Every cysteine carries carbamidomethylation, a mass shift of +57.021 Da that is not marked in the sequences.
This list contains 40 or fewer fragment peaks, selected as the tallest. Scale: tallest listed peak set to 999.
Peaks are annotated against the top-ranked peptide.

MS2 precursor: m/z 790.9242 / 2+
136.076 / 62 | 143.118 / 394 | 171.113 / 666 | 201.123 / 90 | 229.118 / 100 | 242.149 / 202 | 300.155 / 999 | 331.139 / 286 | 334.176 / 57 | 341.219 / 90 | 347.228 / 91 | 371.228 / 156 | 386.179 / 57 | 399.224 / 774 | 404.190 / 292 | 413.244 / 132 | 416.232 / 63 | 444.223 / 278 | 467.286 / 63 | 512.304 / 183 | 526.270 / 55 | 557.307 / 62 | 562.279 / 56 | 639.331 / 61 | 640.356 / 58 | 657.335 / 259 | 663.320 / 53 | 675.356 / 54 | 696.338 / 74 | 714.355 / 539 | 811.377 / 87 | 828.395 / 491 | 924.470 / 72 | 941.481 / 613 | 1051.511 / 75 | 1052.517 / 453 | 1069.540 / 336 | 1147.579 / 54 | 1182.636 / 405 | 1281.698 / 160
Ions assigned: 404.19 -> y_3, 657.34 -> y_6, 714.36 -> y_7, 828.40 -> y_8, 941.48 -> y_9, 1069.54 -> y_10, 1182.64 -> y_11, 1281.70 -> y_12, 171.11 -> b_2, 300.16 -> b_3, 399.22 -> b_4, 512.30 -> b_5, 640.36 -> b_6, 386.18 -> y_3-H2O, 639.33 -> y_6-H2O, 696.34 -> y_7-H2O, 811.38 -> y_8-NH3, 924.47 -> y_9-NH3, 1051.51 -> y_10-H2O, 1052.52 -> y_10-NH3, 526.27 -> y_10-H2O^2+, 143.12 -> a_2, 371.23 -> a_4, 201.12 -> int(VE-CO), 229.12 -> int(VE), 242.15 -> int(IQ), 341.22 -> int(VIQ)
Sequences that fit:
1. AVEVIQLNGPGVHTF [0.99]
Modified residues: none
Precursor mass error: -1.3 ppm
Matched intensity: 86%
Bonds covered: 9 of 14
Organism: Homo sapiens
Neutral mass: 1579.834 Da
Residues whose order the peaks leave open: A1-V2, P10-V12, H13-F15

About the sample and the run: The origin of the sample is Homo sapiens. Precursors were fragmented using HCD.